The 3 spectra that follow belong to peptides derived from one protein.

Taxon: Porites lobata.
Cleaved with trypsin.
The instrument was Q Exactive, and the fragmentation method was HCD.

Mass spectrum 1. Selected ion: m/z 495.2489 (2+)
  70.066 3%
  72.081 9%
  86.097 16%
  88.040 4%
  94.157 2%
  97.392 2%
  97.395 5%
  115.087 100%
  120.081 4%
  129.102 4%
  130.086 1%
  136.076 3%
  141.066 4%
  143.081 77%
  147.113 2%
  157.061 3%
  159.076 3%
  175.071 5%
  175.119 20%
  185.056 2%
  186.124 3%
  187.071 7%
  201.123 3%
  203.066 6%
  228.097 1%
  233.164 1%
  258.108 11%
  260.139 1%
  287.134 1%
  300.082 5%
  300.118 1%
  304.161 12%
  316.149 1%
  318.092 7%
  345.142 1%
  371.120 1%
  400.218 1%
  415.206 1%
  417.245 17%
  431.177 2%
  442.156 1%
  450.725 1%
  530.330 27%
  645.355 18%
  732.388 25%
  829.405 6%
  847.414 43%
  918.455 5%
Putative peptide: AADSDLIER (confidence 99%)
Annotation:
86.097,L/I immonium
88.040,D immonium
115.087,a2
143.081,b2
159.076,int AD-CO
175.071,int DS-CO
175.119,y1
185.056,int DS-H2O
187.071,int AD
203.066,int DS
258.108,b3
287.134,y2-NH3
300.082,int DSD-H2O
304.161,y2
316.149,int SDL
318.092,int DSD
345.142,b4
400.218,y3-NH3
415.206,y7-H2O²⁺
417.245,y3
431.177,int DSDL
442.156,b5-H2O
450.725,y8-H2O²⁺
530.330,y4
645.355,y5
732.388,y6
829.405,y7-H2O
847.414,y7
918.455,y8

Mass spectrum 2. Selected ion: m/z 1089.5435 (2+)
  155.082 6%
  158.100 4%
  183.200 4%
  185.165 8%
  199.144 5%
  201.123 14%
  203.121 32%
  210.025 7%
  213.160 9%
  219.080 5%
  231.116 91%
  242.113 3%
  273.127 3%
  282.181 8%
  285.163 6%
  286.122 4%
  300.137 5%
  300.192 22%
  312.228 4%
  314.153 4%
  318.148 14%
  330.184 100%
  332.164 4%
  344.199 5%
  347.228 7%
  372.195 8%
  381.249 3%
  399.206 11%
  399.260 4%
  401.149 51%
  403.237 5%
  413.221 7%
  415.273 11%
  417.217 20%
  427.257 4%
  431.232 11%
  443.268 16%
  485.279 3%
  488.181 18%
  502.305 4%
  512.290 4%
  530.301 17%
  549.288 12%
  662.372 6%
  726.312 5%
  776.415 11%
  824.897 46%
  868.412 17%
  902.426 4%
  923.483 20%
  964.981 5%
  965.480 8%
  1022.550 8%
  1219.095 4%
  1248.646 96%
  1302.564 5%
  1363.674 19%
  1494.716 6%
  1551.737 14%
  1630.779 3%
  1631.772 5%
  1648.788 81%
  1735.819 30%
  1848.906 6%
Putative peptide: MVVISPGMDPEVFNLSDSLK (confidence 99%)
Annotation:
155.082,int PG
185.165,int VI-CO
199.144,int VV
201.123,int IS
203.121,a2
213.160,int VI
231.116,b2
242.113,int SPG
282.181,int VIS-H2O
286.122,int PGM
300.192,int VIS
312.228,int VVI
330.184,b3
347.228,y3
399.260,int VVIS
401.149,int PGMD
415.273,a4
443.268,b4
502.305,a5
512.290,b5-H2O
530.301,b5
549.288,y5
662.372,y6
776.415,y7
824.897,y15²⁺
868.412,y16²⁺
923.483,y8
965.480,y18-H2O²⁺
1022.550,y9
1248.646,y11
1363.674,y12
1494.716,y13
1551.737,y14
1630.779,y15-H2O
1631.772,y15-NH3
1648.788,y15
1735.819,y16
1848.906,y17

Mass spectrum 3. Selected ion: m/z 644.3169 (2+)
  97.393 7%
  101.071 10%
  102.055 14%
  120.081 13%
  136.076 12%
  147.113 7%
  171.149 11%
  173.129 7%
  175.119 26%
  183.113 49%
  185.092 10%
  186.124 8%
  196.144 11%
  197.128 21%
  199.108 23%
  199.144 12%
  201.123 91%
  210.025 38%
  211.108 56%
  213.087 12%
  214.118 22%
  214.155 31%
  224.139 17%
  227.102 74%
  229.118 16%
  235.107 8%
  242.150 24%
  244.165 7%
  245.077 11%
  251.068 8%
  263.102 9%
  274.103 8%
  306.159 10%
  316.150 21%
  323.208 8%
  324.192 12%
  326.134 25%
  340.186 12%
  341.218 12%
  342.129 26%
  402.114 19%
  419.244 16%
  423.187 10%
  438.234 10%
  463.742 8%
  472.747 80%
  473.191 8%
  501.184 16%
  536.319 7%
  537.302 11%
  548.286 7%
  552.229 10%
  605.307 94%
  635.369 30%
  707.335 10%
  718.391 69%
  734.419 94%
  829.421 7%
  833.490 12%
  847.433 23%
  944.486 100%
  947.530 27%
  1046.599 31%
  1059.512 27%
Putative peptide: EVDPELGELMR (confidence 99%)
Annotation:
102.055,a1
175.119,y1
185.092,int DP-CO
199.108,int PE-CO
201.123,a2
211.108,b2-H2O
213.087,int DP
227.102,int PE
229.118,b2
306.159,y2
316.150,a3
326.134,b3-H2O
340.186,int PEL
342.129,int DPE
419.244,y3
423.187,b4-H2O
463.742,y8-H2O²⁺
472.747,y8²⁺
548.286,y4
552.229,b5-H2O
605.307,y5
718.391,y6
829.421,y7-H2O
847.433,y7
944.486,y8
1059.512,y9

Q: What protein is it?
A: Glycosyl transferase family 1 domain-containing protein (PLOB_00045706, A0ABN8N6B5).

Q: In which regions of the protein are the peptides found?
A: MVVISPGMDPEVFNLSDSLK (210-229), AADSDLIER (284-292), EVDPELGELMR (451-461).

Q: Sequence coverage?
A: 40 of 530 residues (8%).